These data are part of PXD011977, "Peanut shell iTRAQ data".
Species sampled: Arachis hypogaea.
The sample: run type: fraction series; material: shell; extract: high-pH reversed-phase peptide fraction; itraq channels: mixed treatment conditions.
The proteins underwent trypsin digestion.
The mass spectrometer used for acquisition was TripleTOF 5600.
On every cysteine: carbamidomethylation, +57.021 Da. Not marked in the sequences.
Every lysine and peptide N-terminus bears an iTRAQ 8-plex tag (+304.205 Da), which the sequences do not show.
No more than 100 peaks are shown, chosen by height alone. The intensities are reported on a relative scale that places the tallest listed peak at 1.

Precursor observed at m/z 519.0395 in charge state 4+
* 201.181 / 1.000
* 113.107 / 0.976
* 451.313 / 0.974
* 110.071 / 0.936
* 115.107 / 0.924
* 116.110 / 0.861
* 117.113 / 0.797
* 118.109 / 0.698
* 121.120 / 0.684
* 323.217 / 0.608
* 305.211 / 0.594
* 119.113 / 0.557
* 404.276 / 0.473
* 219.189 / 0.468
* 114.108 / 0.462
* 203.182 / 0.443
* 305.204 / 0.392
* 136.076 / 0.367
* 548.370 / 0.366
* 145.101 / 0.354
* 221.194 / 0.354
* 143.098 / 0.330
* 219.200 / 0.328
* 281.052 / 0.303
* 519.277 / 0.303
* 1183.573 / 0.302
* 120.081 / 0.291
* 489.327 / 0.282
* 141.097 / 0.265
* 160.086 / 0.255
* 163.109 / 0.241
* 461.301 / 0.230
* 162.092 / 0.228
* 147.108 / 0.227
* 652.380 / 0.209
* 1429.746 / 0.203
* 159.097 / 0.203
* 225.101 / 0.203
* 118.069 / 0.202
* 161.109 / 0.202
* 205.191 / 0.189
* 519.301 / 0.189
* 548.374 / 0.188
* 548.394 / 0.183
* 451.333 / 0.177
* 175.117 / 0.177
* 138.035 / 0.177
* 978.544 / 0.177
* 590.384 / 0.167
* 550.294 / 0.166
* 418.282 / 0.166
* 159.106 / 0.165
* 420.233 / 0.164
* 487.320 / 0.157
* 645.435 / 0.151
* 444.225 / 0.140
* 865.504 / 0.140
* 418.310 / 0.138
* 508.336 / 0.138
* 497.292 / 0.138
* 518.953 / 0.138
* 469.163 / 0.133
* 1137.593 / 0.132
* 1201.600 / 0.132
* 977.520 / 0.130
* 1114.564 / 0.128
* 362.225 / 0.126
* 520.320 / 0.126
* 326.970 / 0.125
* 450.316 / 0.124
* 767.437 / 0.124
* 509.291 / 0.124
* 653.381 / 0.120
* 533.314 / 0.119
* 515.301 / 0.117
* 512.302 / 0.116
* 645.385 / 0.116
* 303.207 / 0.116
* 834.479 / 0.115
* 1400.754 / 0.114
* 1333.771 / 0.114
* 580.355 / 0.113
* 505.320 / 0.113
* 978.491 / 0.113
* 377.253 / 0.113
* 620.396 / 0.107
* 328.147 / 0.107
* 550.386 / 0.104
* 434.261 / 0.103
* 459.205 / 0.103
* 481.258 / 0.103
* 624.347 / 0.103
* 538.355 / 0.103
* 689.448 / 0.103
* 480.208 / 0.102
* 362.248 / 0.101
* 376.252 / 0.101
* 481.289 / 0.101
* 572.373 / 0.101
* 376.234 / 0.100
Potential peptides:
  VTIDEDHSLNPPK	very strong, 99%
Molecular formula: C77[13C]14H149N23[15N]2O29
Monoisotopic mass: 2072.1363 Da
Backbone bonds with an ion: 8 of 12
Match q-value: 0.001
Source protein: Probable glucan 1,3-alpha-glucosidase (Ahy_A08g040975, A0A445C184)
Residues: 97-109
Species: Arachis hypogaea
Observed mass: 2072.129 Da
Order taken from the database: I3-D6, L9-N10
Assignments: 451.313 = y1 +K; 548.370 = y2 +P; 645.435 = y3 +P; 323.217 = y3²⁺; 404.276 = b1 +V; 505.320 = b2 +T; 977.520 = b6; 1114.564 = b7 +H; 1201.600 = b8 +S; 487.320 = b2-H2O; 1183.573 = b8-H2O; 459.205 = int TIDE; 469.163 = int EDHS; 110.071 = Imm-H; 305.211 = tag ion; 113.107 = tag reporter; 114.108 = tag reporter; 115.107 = tag reporter; 116.110 = tag reporter; 117.113 = tag reporter; 118.109 = tag reporter; 119.113 = tag reporter; 121.120 = tag reporter